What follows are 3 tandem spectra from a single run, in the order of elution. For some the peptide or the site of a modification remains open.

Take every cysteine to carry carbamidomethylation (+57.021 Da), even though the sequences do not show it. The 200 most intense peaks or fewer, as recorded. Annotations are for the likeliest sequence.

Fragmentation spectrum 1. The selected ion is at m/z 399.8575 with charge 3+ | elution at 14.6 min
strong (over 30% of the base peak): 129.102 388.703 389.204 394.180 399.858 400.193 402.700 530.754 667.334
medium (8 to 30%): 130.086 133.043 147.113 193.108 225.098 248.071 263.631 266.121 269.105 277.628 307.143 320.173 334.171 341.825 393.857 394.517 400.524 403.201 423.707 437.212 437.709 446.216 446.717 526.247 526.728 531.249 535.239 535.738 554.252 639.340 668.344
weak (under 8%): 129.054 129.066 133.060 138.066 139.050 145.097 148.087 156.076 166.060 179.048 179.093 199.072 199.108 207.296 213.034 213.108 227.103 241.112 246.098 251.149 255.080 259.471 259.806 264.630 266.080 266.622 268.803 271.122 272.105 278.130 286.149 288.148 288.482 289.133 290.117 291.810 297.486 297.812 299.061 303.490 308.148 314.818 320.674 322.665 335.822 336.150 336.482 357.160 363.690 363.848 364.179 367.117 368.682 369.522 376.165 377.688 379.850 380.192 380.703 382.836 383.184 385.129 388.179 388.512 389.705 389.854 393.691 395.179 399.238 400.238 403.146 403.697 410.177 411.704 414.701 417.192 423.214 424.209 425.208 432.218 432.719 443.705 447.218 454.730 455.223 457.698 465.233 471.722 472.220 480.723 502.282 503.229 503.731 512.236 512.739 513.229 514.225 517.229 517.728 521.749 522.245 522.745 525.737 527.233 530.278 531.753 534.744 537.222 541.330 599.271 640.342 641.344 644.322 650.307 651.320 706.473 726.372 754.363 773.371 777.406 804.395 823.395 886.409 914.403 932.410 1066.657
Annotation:
147.113	y1
307.143	y2
394.180	y3
266.121	y4 2+
644.322	y5
322.665	y5 2+
465.233	y7 2+
530.754	y8 2+
269.105	b2
213.108	b3 2+
554.252	b4
277.628	b4 2+
667.334	b5
334.171	b5 2+
804.395	b6
402.700	b6 2+
446.216	b7 2+
129.102	y1-H2O
130.086	y1-NH3
289.133	y2-H2O
290.117	y2-NH3
376.165	y3-H2O
513.229	y4-H2O
521.749	y8-H2O 2+
537.222	b4-NH3
650.307	b5-NH3
393.691	b6-H2O 2+
437.212	b7-H2O 2+
517.229	b8-H2O 2+
241.112	a2
639.340	a5
393.857	parent-H2O 3+
399.858	parent 3+
225.098	int HS
248.071	int SC
251.149	int IH
286.149	int RE
288.148	int MR
367.117	int HSC-H2O
380.192	int EIH
385.129	int HSC
399.238	int REI
417.192	int MRE
530.278	int MREI
133.043	immonium C(cam)
266.622	y4 2+ 13C
278.130	b4 2+ 13C
308.148	y2 13C
395.179	y3 13C
400.193	parent 3+ 13C
400.524	parent 3+ 13C2
403.201	b6 2+ 13C
446.717	b7 2+ 13C
447.218	b7 2+ 13C2
517.728	b8-H2O 2+ 13C
640.342	a5 13C
641.344	a5 13C2
Putative peptide: HMREIHSCK
Confidence: confident, 99%
Molecular formula: C48H80N18O14S2; Monoisotopic mass: 1196.5543 Da; Source protein: Gamma-crystallin S (CRYGS, P22914); Position in protein: 123-131; Precursor neutral mass: 1196.551 Da

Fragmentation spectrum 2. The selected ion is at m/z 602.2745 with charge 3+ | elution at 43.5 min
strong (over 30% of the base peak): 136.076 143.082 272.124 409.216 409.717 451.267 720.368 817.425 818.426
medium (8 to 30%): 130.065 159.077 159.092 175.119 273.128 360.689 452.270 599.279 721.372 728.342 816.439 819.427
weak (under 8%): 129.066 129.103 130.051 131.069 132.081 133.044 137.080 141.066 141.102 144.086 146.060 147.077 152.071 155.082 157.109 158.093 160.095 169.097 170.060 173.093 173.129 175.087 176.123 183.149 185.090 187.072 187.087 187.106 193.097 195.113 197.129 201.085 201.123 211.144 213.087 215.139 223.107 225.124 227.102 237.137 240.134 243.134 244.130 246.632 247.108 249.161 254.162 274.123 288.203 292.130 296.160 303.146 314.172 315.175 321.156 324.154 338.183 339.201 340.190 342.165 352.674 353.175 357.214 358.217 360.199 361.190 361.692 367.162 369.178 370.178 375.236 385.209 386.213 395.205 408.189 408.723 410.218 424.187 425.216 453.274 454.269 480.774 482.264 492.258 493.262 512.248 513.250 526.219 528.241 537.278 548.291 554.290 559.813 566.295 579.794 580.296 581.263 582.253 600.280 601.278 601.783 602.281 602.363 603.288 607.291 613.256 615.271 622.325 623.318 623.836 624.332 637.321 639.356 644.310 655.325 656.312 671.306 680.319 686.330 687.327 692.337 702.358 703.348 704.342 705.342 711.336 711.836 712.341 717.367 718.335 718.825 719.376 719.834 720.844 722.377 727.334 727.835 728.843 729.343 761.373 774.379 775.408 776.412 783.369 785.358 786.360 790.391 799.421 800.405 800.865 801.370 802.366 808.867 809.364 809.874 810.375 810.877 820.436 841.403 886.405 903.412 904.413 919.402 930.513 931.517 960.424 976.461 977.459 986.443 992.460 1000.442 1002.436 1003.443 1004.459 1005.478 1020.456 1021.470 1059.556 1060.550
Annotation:
175.119	y1
338.183	y2
425.216	y3
512.248	y4
599.279	y5
785.358	y6
886.405	y7
1000.442	y8
728.342	y11 2+
809.874	y12 2+
187.072	b2
919.402	b7
1020.456	b8
157.109	y1-H2O
158.093	y1-NH3
321.156	y2-NH3
408.189	y3-NH3
581.263	y5-H2O
582.253	y5-NH3
719.834	y11-NH3 2+
800.865	y12-H2O 2+
1002.436	b8-H2O
159.077	a2
992.460	a8
136.076	immonium Y
159.092	immonium W
137.080	immonium Y 13C
160.095	immonium W 13C
176.123	y1 13C
513.250	y4 13C
600.280	y5 13C
728.843	y11 2+ 13C
729.343	y11 2+ 13C2
786.360	y6 13C
810.375	y12 2+ 13C
810.877	y12 2+ 13C2
1003.443	b8-H2O 13C
Putative peptide: GEYP(ox)RWNTWSSSYR
Confidence: tentative, 40%
Also possible: GEYPRW(ox)NTWSSSYR, doubtful, 35%
The peaks do not settle the modification site.
Precursor neutral mass: 1803.802 Da

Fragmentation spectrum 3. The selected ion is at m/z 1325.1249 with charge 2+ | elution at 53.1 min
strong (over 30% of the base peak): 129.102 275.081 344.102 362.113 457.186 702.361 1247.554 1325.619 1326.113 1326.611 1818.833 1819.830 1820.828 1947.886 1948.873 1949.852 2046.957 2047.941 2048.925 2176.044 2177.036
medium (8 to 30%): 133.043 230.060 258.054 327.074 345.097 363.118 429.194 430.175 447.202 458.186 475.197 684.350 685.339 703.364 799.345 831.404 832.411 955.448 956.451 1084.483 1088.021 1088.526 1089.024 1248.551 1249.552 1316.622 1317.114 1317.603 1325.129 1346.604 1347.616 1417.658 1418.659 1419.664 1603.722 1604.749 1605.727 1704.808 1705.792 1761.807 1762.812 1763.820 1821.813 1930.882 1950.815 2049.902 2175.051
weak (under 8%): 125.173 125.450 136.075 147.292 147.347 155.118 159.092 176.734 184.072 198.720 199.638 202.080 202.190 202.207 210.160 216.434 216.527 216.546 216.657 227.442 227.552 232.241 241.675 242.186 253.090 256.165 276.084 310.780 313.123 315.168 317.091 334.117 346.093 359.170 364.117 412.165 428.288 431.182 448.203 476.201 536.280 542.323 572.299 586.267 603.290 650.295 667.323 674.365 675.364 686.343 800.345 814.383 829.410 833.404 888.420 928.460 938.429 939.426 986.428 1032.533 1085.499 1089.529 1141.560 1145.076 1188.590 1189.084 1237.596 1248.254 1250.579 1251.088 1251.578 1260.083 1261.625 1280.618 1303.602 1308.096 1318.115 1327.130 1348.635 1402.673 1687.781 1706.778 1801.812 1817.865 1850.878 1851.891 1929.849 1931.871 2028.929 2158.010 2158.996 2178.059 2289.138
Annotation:
313.123	y2
799.345	y7
955.448	y8
1084.483	y9
1247.554	y10
1346.604	y11
1417.658	y12
1603.722	y13
1704.808	y14
1761.807	y15
1818.833	y16
1947.886	y17
2046.957	y18
2175.051	y19
1088.021	y19 2+
275.081	b2
362.113	b3
475.197	b4
603.290	b5
702.361	b6
831.404	b7
888.420	b8
1303.602	b12
1402.673	b13
1850.878	b16
1250.579	b22 2+
938.429	y8-NH3
1687.781	y14-NH3
1801.812	y16-NH3
1929.849	y17-H2O
2028.929	y18-H2O
2158.010	y19-NH3
258.054	b2-NH3
344.102	b3-H2O
457.186	b4-H2O
586.267	b5-NH3
684.350	b6-H2O
685.339	b6-NH3
814.383	b7-NH3
1930.882	b17-NH3
133.043	a1
334.117	a3
447.202	a4
674.365	a6
1316.622	parent-NH3 2+
242.186	int IK
315.168	int NSI
359.170	int TWA
428.288	int SIKV
650.295	int PNFAGY
136.075	immonium Y
159.092	immonium W
276.084	b2 13C
363.118	b3 13C
448.203	a4 13C
458.186	b4-H2O 13C
476.201	b4 13C
675.364	a6 13C
686.343	b6-NH3 13C
703.364	b6 13C
800.345	y7 13C
832.411	b7 13C
939.426	y8-NH3 13C
956.451	y8 13C
1088.526	y19 2+ 13C
1089.024	y19 2+ 13C2
1089.529	y19 2+ 13C3
1248.551	y10 13C
1249.552	y10 13C2
1251.088	b22 2+ 13C
1251.578	b22 2+ 13C2
1317.114	parent-NH3 2+ 13C
1347.616	y11 13C
1418.659	y12 13C
1419.664	y12 13C2
1762.812	y15 13C
1763.820	y15 13C2
1819.830	y16 13C
1820.828	y16 13C2
1851.891	b16 13C
1931.871	b17-NH3 13C
1948.873	y17 13C
2158.996	y19-NH3 13C
2176.044	y19 13C
2177.036	y19 13C2
Putative peptide: CNSIKVEGGTWAVYERPNFAGYM
Confidence: confident, 99%
Molecular formula: C118H173N31O35S2; Monoisotopic mass: 2648.2152 Da; Source protein: Gamma-crystallin S (CRYGS, P22914); Position in protein: 37-59; Precursor neutral mass: 2648.235 Da

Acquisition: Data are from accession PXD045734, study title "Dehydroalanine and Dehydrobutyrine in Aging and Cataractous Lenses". Sample organism: Homo sapiens. The digestion used trypsin. Which instrument and fragmentation? Q Exactive and HCD.